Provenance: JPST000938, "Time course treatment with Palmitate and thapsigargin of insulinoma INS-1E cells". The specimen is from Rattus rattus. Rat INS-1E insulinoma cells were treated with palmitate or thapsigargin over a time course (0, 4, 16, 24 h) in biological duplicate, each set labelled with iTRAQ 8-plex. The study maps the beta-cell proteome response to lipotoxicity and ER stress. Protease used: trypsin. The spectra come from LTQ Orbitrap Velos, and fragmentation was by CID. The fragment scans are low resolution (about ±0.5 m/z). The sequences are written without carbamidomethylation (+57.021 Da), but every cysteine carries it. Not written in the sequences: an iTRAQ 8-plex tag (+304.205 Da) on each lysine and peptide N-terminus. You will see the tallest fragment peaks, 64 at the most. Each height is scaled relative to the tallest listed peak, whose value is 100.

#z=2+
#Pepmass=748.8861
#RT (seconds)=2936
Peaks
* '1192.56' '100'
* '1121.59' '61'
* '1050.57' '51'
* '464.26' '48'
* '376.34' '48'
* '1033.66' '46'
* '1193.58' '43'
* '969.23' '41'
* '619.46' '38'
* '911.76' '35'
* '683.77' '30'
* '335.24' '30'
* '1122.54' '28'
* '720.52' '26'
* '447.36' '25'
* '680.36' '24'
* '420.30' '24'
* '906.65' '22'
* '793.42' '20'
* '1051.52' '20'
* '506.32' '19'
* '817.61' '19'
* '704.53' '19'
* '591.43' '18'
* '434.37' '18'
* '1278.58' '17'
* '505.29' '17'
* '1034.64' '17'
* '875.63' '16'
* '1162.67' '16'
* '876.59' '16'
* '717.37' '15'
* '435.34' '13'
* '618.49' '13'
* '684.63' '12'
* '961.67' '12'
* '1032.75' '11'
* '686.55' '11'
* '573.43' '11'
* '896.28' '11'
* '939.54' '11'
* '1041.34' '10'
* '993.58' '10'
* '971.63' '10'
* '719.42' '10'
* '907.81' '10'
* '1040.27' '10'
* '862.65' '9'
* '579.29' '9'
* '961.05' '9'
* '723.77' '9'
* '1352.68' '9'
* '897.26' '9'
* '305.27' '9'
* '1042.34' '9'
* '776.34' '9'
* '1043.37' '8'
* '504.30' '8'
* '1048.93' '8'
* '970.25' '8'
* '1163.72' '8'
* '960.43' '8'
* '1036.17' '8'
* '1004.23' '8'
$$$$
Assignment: AAGSLLTDECR
Certainty: 0.99
Not ruled out: -
Modifications: only the fixed ones
Elemental formula: C54[13C]7H105N18[15N]O22S
Calculated mass: 1495.7607 Da
Precursor error: -2.1 ppm
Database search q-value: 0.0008
Ion assignments:
| m/z | ion |
|---|---|
| 1121.59 | y(10)+ |
| 1050.57 | y(9)+ |
| 464.26 | y(3)+ |
| 376.34 | b(1)+ |
| 1033.66 | b(8)+ |
| 335.24 | y(2)+ |
| 1122.54 | y(10)+ iso1 |
| 447.36 | b(2)+ |
| 680.36 | y(5)+ |
| 906.65 | y(7)+ |
| 793.42 | y(6)+ |
| 1051.52 | y(9)+ iso1 |
| 817.61 | b(6)+ |
| 704.53 | b(5)+ |
| 591.43 | b(4)+ |
| 1034.64 | b(8)+ iso1 |
| 1162.67 | b(9)+ |
| 686.55 | b(5)-H2O+ |
| 573.43 | b(4)-H2O+ |
| 993.58 | y(8)+ |
| 907.81 | y(7)+ iso1 |
| 579.29 | y(4)+ |
| 504.30 | b(3)+ |
| 1163.72 | b(9)+ iso1 |